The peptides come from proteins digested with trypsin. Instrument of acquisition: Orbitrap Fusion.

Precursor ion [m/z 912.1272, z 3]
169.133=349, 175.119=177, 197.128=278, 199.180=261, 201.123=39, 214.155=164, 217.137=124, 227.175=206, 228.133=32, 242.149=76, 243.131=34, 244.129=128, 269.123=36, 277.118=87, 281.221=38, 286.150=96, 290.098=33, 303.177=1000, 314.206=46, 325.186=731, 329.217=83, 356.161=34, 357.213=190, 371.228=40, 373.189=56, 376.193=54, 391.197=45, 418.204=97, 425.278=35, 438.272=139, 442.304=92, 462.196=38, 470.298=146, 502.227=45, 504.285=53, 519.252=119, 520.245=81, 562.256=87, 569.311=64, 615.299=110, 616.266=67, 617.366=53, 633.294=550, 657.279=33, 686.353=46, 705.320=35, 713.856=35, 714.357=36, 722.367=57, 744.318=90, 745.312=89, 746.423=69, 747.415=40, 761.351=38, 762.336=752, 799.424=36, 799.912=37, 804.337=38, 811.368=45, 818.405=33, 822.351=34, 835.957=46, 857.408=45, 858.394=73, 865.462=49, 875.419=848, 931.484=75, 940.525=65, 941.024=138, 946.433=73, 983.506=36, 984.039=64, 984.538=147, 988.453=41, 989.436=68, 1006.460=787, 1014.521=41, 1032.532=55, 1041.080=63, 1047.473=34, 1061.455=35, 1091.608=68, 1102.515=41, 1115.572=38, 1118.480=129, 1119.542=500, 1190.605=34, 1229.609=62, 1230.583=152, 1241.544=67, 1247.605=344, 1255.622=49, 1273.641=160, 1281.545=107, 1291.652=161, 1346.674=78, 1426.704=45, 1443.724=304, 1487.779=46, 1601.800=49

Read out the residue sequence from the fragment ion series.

Precursor at m/z 912.1272 and 3+, hence neutral mass 2733.360 Da.

The y ions, taken from the C-terminus, build up from water plus a proton (19.018):
y1 175.119: +156.101 = R
y2 303.177: +128.058 = Q
y3 418.204: +115.027 = D
y4 519.252: +101.048 = T
y5 633.294: +114.042 = N
y6 762.336: +129.042 = E
y7 875.419: +113.083 = L/I
y8 1006.460: +131.041 = M
y9 1119.542: +113.082 = L/I
y10 1247.605: +128.063 = Q
y11 1346.674: +99.069 = V
y12 1443.724: +97.050 = P
y14 1601.800: +158.076 = maybe A + S, or G + T; order not shown
Gap between the last y ion and the whole peptide (MH+): 1132.57 = a gap, not read here

Reading the b ions from the N-terminus, with a proton (1.007) as the start:
b2 227.175: +226.168 = a mass that would fit L/I + L/I
b3 314.206: +87.031 = S
b4 371.228: +57.022 = G
b5 470.298: +99.070 = V
b6 617.366: +147.068 = F
b ion 931.484: +314.118 = maybe Q + W; order not shown
b ion 1032.532: +101.048 = T
b ion 1190.605: +158.073 = maybe A + S, or G + T; order not shown
b ion 1291.652: +101.047 = T
b ion 1487.779: +196.127 = maybe P + V; order not shown

Given the precursor mass, the b ion at 1032.532 and the y ion at 1601.800 break bonds that are 101.04 apart: T
Given the precursor mass, the b ion at 1190.605 and the y ion at 1601.800 break bonds that are 57.03 apart: G

Reading, N- to C-terminus: [226.168 Da]SGVF[314.118 Da]TTGTPVQLMLENTDQR (unresolved stretches are given as masses). Mass does not tell L from I, so L stands for either.

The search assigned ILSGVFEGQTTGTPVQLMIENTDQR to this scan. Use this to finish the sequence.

Gap 226.168 -> IL (226.168)
Gap 314.118 -> EGQ (314.123)
Calculated mass 2733.364 Da; observed 2733.360 Da.

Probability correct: 0.99
Identified fragments: {"169.133": "internal PV-28", "175.119": "y1", "197.128": "internal PV", "199.180": "a2", "201.123": "internal LS", "214.155": "internal QL-28", "227.175": "b2", "228.133": "internal VQ", "242.149": "internal QL", "243.131": "internal IE", "244.129": "internal SGV", "277.118": "internal FE", "286.150": "y2-17", "303.177": "y2", "314.206": "b3", "325.186": "internal PVQ", "357.213": "internal LSGV", "371.228": "b4", "373.189": "internal QLM", "391.197": "internal SGVF", "418.204": "y3", "438.272": "internal PVQL", "442.304": "a5", "462.196": "internal FEGQ", "470.298": "b5", "502.227": "y4-17", "519.252": "y4", "569.311": "internal PVQLM", "615.299": "y10-18^2", "616.266": "y5-17", "617.366": "b6", "633.294": "y5", "713.856": "y12-17^2", "714.357": "y12-17^2 isotope", "722.367": "y12^2", "745.312": "y6-17", "762.336": "y6", "857.408": "y7-18", "858.394": "y7-17", "875.419": "y7", "931.484": "b9", "988.453": "y8-18", "989.436": "y8-17", "1006.460": "y8", "1014.521": "b10-18", "1032.532": "b10", "1102.515": "y9-17", "1115.572": "b11-18", "1119.542": "y9", "1190.605": "b12", "1230.583": "y10-17", "1247.605": "y10", "1273.641": "b13-18", "1291.652": "b13", "1346.674": "y11", "1426.704": "y12-17", "1443.724": "y12", "1487.779": "b15", "1601.800": "y14"}